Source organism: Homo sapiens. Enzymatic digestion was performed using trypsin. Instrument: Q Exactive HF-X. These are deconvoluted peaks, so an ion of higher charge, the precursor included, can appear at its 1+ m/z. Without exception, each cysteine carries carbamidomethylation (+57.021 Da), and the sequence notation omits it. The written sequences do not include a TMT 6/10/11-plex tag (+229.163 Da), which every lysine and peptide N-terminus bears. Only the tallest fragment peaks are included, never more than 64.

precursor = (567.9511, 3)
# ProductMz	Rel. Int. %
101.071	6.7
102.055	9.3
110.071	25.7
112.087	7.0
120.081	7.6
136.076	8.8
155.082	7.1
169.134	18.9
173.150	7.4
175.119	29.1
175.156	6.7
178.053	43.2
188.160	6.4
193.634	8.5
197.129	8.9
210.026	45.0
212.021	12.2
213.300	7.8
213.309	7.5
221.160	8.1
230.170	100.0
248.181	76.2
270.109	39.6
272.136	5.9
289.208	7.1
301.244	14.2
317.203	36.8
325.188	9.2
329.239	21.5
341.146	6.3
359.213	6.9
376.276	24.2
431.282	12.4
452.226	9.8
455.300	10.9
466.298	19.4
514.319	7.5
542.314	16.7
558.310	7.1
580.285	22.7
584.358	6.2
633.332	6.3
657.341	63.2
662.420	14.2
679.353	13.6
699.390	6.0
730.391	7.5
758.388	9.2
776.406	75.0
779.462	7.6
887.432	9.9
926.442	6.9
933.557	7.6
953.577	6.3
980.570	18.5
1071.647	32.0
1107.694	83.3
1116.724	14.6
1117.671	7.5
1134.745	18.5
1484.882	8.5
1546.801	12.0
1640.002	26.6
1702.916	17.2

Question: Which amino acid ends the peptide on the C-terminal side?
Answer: Arginine [R].

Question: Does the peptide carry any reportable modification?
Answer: No modification to report.

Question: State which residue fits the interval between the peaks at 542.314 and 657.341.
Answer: gap=115.027; residue=aspartate (D); residue mass=115.027

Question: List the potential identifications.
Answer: SPQDPGDPVQYNR
Assignment confidence: 0.99

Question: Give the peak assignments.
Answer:
imm(Q)	101.071
imm(R-NH3)	112.087
imm(Y)	136.076
y1+	175.119
tag ion	230.170
internal DPG	270.109
y2-NH3+	272.136
a1+	289.208
b1+	317.203
internal PVQ	325.188
internal PQD	341.146
y3+	452.226
a3+	514.319
b3+	542.314
y4+	580.285
b4+	657.341
y5+	679.353
y6+	776.406
b7+	926.442

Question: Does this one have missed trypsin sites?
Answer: No, none.